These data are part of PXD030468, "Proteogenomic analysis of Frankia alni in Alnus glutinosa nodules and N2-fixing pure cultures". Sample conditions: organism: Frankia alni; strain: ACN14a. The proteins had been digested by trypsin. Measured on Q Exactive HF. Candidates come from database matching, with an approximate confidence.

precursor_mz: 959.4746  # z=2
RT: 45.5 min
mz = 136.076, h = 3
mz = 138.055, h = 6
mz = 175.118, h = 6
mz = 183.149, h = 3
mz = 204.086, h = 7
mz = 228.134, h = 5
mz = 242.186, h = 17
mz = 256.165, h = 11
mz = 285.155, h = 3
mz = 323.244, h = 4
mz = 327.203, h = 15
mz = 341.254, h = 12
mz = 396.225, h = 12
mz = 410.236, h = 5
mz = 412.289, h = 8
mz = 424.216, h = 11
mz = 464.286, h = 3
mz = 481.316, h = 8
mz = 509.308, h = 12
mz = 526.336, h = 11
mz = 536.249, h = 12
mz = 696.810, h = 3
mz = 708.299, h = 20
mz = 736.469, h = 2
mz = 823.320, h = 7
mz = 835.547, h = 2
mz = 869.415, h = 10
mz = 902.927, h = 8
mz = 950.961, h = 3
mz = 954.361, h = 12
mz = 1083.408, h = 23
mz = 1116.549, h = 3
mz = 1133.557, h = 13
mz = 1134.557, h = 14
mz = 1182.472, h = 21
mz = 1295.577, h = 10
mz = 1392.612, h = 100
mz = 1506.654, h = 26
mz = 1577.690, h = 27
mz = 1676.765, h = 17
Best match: IKVANPIVEMDGDEMTR (prob. 99%)
Mods: none
Calculated monoisotopic mass: 1916.9336 Da
Intensity explained: 77%
Bond coverage: 13 of 16
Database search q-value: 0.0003
Stretches of unproven order: G12-D13, E14-T16
Ions assigned:
mz = 136.076, h = 3, assignment = ?
mz = 138.055, h = 6, assignment = ?
mz = 175.118, h = 6, assignment = y1
mz = 183.149, h = 3, assignment = ?
mz = 204.086, h = 7, assignment = ?
mz = 228.134, h = 5, assignment = ?
mz = 242.186, h = 17, assignment = b2
mz = 256.165, h = 11, assignment = ?
mz = 285.155, h = 3, assignment = internal VAN
mz = 323.244, h = 4, assignment = b3-H2O
mz = 327.203, h = 15, assignment = ?
mz = 341.254, h = 12, assignment = b3
mz = 396.225, h = 12, assignment = internal ANPI
mz = 410.236, h = 5, assignment = ?
mz = 412.289, h = 8, assignment = b4
mz = 424.216, h = 11, assignment = ?
mz = 464.286, h = 3, assignment = ?
mz = 481.316, h = 8, assignment = ?
mz = 509.308, h = 12, assignment = b5-NH3
mz = 526.336, h = 11, assignment = b5
mz = 536.249, h = 12, assignment = y4
mz = 696.810, h = 3, assignment = y12++
mz = 708.299, h = 20, assignment = y6
mz = 736.469, h = 2, assignment = b7
mz = 823.320, h = 7, assignment = y7
mz = 835.547, h = 2, assignment = b8
mz = 869.415, h = 10, assignment = ?
mz = 902.927, h = 8, assignment = y16++
mz = 950.961, h = 3, assignment = prec-NH3++
mz = 954.361, h = 12, assignment = y8
mz = 1083.408, h = 23, assignment = y9
mz = 1116.549, h = 3, assignment = ?
mz = 1133.557, h = 13, assignment = ?
mz = 1134.557, h = 14, assignment = ?
mz = 1182.472, h = 21, assignment = y10
mz = 1295.577, h = 10, assignment = y11
mz = 1392.612, h = 100, assignment = y12
mz = 1506.654, h = 26, assignment = y13
mz = 1577.690, h = 27, assignment = y14
mz = 1676.765, h = 17, assignment = y15